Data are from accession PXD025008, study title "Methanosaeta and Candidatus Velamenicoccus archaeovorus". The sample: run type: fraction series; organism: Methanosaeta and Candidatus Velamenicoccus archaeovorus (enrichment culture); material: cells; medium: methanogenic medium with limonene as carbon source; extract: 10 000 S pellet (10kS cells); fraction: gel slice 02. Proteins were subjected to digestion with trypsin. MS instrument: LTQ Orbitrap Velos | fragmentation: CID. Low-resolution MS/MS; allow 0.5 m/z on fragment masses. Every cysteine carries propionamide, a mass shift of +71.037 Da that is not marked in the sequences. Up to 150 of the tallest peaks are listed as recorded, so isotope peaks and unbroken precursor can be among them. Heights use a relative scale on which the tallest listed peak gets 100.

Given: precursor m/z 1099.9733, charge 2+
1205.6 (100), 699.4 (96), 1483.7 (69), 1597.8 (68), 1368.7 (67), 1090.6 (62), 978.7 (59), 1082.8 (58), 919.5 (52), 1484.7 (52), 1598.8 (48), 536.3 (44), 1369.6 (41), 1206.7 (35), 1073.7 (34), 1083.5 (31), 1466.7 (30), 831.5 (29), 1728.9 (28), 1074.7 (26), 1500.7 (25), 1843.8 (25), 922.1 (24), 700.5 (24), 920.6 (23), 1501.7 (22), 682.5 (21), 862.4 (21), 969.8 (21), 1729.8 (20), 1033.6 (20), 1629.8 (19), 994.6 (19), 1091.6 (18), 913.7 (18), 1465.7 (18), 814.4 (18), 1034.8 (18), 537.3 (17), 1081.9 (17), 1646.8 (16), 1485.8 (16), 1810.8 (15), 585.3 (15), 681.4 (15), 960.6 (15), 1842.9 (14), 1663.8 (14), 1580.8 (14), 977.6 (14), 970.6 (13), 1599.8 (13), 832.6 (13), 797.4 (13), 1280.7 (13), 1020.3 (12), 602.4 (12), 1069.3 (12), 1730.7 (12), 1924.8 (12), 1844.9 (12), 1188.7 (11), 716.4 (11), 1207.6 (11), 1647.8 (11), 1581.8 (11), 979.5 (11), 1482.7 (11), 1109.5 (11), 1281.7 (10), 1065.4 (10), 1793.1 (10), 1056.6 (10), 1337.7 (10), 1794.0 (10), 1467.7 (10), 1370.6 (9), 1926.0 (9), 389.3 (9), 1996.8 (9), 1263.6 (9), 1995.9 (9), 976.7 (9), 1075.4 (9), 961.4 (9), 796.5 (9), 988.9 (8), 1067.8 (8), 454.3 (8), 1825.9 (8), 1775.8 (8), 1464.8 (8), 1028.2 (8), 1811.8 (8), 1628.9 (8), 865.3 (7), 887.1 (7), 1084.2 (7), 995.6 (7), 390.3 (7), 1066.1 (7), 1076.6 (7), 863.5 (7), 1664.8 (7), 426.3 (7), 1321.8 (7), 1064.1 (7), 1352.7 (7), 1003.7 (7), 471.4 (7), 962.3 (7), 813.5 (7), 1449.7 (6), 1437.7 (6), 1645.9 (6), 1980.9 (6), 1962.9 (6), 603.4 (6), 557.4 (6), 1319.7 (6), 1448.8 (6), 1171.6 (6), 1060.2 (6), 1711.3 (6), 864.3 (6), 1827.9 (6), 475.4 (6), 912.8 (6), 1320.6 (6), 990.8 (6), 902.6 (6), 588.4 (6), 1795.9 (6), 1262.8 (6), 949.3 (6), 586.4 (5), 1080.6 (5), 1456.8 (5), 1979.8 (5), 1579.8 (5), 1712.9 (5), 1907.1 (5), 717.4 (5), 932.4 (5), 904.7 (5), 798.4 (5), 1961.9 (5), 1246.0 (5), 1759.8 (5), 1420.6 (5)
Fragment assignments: 389.3 (y4); 536.3 (y5); 699.4 (y6); 862.4 (y7); 919.5 (y8); 1033.6 (y9); 1090.6 (y10); 1205.6 (y11); 1368.7 (y12); 1483.7 (y13); 1597.8 (y14); 1728.9 (y15); 1842.9 (y16); 922.1 (y16^2); 978.7 (y17^2); 1028.2 (y18^2); 1056.6 (y19^2); 471.4 (b5); 602.4 (b6); 716.4 (b7); 831.5 (b8); 994.6 (b9); 1109.5 (b10); 1280.7 (b12); 1337.7 (b13); 1500.7 (b14); 1663.8 (b15); 1810.8 (b16); 1924.8 (b17); 1995.9 (b18); 681.4 (y6-H2O); 1466.7 (y13-NH3); 1579.8 (y14-H2O); 1580.8 (y14-NH3); 454.3 (b5-NH3); 585.3 (b6-NH3); 813.5 (b8-H2O); 814.4 (b8-NH3); 977.6 (b9-NH3); 1263.6 (b12-NH3); 1319.7 (b13-H2O); 1482.7 (b14-H2O); 1645.9 (b15-H2O); 1646.8 (b15-NH3); 537.3 (y5 M+1); 586.4 (b6-NH3 M+1); 700.5 (y6 M+1); 717.4 (b7 M+1); 832.6 (b8 M+1); 863.5 (y7 M+1); 920.6 (y8 M+1); 995.6 (b9 M+1); 1091.6 (y10 M+1); 1206.7 (y11 M+1); 1281.7 (b12 M+1); 1369.6 (y12 M+1); 1467.7 (y13-NH3 M+1); 1484.7 (y13 M+1); 1501.7 (b14 M+1); 1581.8 (y14-NH3 M+1); 1598.8 (y14 M+1); 1647.8 (b15-NH3 M+1); 1664.8 (b15 M+1); 1729.8 (y15 M+1); 1811.8 (b16 M+1); 1926.0 (b17 M+1); 1996.8 (b18 M+1)
Peptide: SGVLNMNDYDGNGYYFNAGK (confidence 99%)
Mods: none
Calculated monoisotopic mass: 2197.9375 Da
Precursor error: -2.5 ppm
Matched intensity: 64%
Bond coverage: 18 of 19
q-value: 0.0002
Neutral mass: 2197.932 Da
Order not shown by the fragments: G19-K20